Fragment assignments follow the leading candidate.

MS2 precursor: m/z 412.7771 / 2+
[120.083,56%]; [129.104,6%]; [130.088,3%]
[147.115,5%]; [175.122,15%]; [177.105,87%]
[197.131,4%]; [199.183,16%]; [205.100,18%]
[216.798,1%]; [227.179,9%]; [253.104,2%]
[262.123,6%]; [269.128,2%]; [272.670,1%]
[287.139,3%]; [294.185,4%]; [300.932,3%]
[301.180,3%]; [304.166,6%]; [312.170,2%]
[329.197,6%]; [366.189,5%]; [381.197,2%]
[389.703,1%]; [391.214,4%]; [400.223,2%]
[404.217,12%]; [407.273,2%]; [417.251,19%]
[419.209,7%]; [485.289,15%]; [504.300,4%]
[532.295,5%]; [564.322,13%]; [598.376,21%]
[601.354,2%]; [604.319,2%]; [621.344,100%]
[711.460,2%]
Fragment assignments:
y1	175.122
y3	329.197
y5	485.289
y6	598.376
y7	711.460
b2	227.179
y3-NH3	312.170
a2	199.183
Potential peptides:
  LLIGVPGR 0.99
Theoretical neutral mass: 823.5280 Da
Mass error: +14.1 ppm
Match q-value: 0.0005
Precursor neutral mass: 823.540 Da
Apparently also in the isolation window: GFGFIER, charge 2, m/z 413.22; its peaks: b2 205.100, b3 262.123, y2 304.166, y3 417.251, y4 564.322, y5 621.344

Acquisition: Sample details: material: bacterial cells; medium: meat simulation medium; time: exponential growth phase. Proteolytic enzyme: trypsin. The mass spectrometer used was Q Exactive HF-X, with HCD as the fragmentation method.